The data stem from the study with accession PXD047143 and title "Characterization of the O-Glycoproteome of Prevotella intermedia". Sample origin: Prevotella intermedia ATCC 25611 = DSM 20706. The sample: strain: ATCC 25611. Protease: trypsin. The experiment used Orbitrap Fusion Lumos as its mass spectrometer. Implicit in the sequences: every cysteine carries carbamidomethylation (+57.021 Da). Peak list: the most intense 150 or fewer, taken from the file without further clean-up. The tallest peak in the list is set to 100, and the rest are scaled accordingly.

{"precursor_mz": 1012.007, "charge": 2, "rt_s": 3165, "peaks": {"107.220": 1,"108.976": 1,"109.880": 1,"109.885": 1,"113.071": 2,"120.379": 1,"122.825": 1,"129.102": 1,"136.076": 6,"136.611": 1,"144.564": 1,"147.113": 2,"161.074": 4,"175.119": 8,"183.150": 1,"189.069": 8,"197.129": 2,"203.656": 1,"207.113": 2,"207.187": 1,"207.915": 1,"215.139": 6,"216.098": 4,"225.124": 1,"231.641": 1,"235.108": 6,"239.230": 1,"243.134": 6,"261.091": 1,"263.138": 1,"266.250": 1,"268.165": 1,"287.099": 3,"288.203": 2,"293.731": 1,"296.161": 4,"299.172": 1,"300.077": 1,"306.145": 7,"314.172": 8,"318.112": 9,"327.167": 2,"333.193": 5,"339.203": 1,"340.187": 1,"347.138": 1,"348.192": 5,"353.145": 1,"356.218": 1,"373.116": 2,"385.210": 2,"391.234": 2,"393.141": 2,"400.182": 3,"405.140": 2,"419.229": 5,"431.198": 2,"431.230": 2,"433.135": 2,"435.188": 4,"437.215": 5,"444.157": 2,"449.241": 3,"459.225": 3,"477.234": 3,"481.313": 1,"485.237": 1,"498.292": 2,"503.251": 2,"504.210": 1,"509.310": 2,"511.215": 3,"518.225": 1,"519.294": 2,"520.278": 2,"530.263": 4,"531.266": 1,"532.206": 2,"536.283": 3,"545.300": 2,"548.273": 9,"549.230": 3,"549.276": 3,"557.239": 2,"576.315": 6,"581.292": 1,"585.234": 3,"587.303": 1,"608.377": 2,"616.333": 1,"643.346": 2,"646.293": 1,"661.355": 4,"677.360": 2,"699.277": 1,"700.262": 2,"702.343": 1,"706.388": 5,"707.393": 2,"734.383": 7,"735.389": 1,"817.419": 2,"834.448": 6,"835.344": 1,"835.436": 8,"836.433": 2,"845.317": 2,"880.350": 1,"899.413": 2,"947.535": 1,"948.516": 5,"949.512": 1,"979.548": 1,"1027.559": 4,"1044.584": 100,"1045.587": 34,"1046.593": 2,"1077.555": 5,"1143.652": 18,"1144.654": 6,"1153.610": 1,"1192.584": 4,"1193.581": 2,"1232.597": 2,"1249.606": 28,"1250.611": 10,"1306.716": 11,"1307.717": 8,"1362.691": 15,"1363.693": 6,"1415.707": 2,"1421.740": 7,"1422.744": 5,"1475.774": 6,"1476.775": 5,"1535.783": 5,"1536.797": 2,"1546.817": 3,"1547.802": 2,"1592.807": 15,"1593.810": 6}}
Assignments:
- 136.076: imm(Y)
- 161.074: a2
- 175.119: y1
- 189.069: b2
- 197.129: VP internal
- 215.139: EL-CO internal
- 225.124: EL-H2O internal
- 243.134: EL internal
- 261.091: ME internal
- 263.138: YV internal
- 287.099: GND internal
- 299.172: IQG internal
- 318.112: b3
- 339.203: PIQ internal
- 393.141: NDY internal
- 400.182: LGND internal
- 431.198: b4
- 437.215: y3
- 509.310: PIQGL internal
- 536.283: y4
- 585.234: b6-NH3
- 608.377: PIQGLV internal
- 699.277: b7-H2O
- 700.262: b7-NH3
- 706.388: y6
- 707.393: y6 isotope
- 817.419: y7-NH3
- 834.448: y7
- 880.350: b8
- 947.535: y8
- 1027.559: y9-NH3
- 1044.584: y9
- 1045.587: y9 isotope
- 1046.593: y9 2nd isotope
- 1143.652: y10
- 1144.654: y10 isotope
- 1306.716: y11
- 1307.717: y11 isotope
- 1421.740: y12
- 1422.744: y12 isotope
- 1535.783: y13
- 1536.797: y13 isotope
- 1592.807: y14
- 1593.810: y14 isotope
ID: GMELGNDYVPIQGLVFDR
Match confidence: fairly confident
Lower-ranked matches: -
Modifications: none
Elemental formula: C90H139N23O28S
Calculated monoisotopic mass: 2021.9881 Da
Matched intensity: 53%
Backbone bonds with an ion: 14 of 17